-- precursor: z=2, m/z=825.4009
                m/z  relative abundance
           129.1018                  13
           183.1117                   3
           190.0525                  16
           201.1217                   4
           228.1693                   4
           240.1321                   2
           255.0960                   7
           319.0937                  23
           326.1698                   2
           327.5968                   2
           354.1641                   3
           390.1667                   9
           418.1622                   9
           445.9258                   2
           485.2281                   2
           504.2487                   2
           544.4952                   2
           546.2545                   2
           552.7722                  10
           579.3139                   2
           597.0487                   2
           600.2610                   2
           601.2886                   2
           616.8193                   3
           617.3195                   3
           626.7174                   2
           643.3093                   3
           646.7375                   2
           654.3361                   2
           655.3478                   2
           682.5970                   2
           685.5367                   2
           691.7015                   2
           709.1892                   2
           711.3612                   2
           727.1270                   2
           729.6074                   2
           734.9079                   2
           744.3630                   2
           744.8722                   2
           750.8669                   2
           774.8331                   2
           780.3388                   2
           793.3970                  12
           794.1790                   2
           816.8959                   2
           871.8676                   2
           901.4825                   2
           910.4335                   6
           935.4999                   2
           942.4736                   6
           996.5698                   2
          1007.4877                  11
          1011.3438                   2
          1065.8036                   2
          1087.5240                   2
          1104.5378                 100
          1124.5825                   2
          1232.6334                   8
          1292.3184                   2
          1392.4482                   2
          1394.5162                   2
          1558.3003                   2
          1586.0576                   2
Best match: [+42.0106]-M[+15.9949]EVKPPPGRPQPDSG [high]
Mods: acetylation on the N-terminus and oxidation on M1
Precursor error: -0.4 ppm
Matched intensity: 73%
Bonds covered: 8 of 14
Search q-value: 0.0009
Source protein: Heterogeneous nuclear ribonucleoprotein A3 (HNRNPA3, P51991)
Location: 1-15
Organism: Homo sapiens
Neutral mass: 1648.787 Da
Annotated peaks:
- b1, 190.0525
- int(VK), 228.1693
- b2-CH4SO, 255.0960
- b2, 319.0937
- b3-CH4SO, 354.1641
- a3, 390.1667
- b3, 418.1622
- y10²⁺, 504.2487
- b4, 546.2545
- y11²⁺, 552.7722
- b5-CH4SO, 579.3139
- y6, 600.2610
- y12²⁺, 616.8193
- y12²⁺ iso1, 617.3195
- b5, 643.3093
- b13²⁺, 744.3630
- b13²⁺ iso1, 744.8722
- p-CH4SO²⁺, 793.3970
- y9, 910.4335
- y10, 1007.4877
- y11, 1104.5378
- y12, 1232.6334

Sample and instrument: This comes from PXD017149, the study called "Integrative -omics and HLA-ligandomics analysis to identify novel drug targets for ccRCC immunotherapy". Species of origin: Homo sapiens. Sample details: material: tumor tissue; clinical group: clear cell renal cell carcinoma; extract: HLA class II peptides (Tü39 and L243 immunoprecipitation). No enzymatic digestion preceded the measurement of these peptides. Spectra from LTQ Orbitrap, fragmentation method HCD.